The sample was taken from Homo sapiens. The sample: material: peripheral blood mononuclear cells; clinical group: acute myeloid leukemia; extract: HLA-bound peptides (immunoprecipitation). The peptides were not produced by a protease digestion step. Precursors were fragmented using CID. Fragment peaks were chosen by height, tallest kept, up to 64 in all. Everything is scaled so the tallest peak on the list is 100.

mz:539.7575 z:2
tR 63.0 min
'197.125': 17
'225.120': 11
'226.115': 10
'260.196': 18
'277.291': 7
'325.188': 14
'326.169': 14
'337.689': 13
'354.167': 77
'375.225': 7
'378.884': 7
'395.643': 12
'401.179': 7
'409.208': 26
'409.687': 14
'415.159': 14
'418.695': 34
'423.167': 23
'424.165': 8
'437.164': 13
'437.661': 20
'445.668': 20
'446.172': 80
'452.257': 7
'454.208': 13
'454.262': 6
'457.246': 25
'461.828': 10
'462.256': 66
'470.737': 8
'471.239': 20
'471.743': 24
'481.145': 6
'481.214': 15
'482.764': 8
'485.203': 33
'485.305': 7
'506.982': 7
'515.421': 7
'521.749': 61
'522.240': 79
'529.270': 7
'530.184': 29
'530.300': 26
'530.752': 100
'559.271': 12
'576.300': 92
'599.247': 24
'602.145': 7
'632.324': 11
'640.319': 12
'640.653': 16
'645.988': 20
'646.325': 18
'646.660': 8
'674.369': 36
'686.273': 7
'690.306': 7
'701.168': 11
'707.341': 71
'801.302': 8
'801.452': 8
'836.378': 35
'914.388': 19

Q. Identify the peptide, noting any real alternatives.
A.
- ELEMNSDLK - 0.99

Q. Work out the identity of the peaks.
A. 260.196 y2, 375.225 y3, 462.256 y4, 576.300 y5, 707.341 y6, 836.378 y7, 418.695 y7²⁺, 559.271 y5-NH3, 690.306 y6-NH3, 409.687 y7-H2O²⁺, 225.120 b2-H2O, 485.203 b4-H2O, 599.247 b5-H2O, 801.302 b7-H2O, 914.388 b8-H2O, 530.752 precursor-H2O²⁺